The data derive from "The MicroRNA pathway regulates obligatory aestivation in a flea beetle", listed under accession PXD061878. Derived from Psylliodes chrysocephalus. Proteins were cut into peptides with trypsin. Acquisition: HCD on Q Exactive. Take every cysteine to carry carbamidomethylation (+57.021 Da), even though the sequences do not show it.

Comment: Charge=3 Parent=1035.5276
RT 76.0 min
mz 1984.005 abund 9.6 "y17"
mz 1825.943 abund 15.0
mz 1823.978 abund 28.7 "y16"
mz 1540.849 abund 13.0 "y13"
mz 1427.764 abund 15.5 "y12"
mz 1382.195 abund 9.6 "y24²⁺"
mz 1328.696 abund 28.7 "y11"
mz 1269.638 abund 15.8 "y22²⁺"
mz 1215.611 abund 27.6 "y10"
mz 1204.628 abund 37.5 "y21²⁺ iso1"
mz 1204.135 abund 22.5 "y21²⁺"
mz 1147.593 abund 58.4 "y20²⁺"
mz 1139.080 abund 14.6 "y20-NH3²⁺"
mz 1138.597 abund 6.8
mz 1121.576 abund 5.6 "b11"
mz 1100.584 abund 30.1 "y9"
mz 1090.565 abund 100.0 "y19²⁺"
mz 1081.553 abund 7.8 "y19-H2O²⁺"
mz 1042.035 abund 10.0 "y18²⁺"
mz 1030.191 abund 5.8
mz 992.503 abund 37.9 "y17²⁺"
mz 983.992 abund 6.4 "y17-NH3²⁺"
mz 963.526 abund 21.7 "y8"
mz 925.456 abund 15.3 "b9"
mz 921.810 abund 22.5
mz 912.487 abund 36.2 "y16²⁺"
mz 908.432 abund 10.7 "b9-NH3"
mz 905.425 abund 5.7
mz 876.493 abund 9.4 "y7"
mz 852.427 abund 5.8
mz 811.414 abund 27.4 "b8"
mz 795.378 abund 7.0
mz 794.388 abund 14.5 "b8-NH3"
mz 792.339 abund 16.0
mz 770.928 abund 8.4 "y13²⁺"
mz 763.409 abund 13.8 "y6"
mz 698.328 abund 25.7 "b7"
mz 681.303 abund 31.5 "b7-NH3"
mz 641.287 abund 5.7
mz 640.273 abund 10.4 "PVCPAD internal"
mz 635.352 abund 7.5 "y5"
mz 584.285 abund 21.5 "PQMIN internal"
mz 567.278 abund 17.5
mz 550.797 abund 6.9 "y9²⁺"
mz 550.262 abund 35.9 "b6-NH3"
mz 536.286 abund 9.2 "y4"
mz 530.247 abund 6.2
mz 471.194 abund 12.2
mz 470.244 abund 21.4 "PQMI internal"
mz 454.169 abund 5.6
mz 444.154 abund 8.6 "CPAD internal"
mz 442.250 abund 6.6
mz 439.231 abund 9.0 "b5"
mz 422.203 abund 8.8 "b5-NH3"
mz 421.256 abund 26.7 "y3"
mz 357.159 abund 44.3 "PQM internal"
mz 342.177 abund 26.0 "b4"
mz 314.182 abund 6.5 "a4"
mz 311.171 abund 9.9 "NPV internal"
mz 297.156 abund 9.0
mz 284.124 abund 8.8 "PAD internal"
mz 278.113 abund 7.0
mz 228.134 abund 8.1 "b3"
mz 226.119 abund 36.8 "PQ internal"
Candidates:
1. LGGNPQMINPVCPADLVIDHSIQVDFVR (confident, 99%)
Modifications: only the fixed ones; Chemical formula: C136H218N38O41S2; Mass error: +0.9 ppm; Share of listed intensity explained: 87%; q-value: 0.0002; Protein match: Cytoplasmic aconitate hydratase (PSYICH_LOCUS13773, A0A9P0DBD9); Protein positions: 110-137; Residues whose order the peaks leave open: L1-G3, P13-D15, F26-R28